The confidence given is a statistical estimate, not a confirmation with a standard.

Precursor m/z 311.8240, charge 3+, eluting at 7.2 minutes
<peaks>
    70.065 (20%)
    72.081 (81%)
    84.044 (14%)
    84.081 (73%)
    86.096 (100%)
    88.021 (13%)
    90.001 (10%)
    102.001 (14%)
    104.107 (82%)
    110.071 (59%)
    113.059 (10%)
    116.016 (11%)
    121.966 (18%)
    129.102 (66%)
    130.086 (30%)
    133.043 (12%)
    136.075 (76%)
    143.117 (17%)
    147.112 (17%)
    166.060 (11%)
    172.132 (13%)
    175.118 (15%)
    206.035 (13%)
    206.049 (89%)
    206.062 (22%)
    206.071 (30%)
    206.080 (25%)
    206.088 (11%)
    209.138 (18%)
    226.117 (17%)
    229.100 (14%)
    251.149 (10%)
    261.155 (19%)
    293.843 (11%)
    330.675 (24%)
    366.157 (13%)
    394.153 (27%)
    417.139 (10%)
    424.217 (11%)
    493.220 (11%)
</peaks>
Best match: C[+57.0215]IHVYNK
Conf.: very likely, 95%
Molecular formula: C41H64N12O11S; Calculated monoisotopic mass: 932.4538 Da; Precursor error: -3.9 ppm; Intensity explained: 50%; Bond coverage: 4 of 6; Source protein: Large ribosomal subunit protein uL14m (Mrpl14, Q9D1I6); Protein positions: 57-63; Protein's organism: Mus musculus; Measured neutral mass: 932.450 Da; Order not shown by the fragments: C1-I2, H3-V4
Peak assignments: y1 (147.112) | y2 (261.155) | y3 (424.217) | y5^2 (330.675) | y1-18 (129.102) | y1-17 (130.086) | a1 (133.043) | Imm-V (72.081) | Imm-K-17 (84.081) | Imm-L/I (86.096) | Imm-H (110.071) | Imm-Y (136.075)

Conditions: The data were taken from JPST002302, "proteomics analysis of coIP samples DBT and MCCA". Organism(s): Mus musculus. Enzymatic digestion was performed using trypsin. Fragmentation: HCD; instrument: Q Exactive.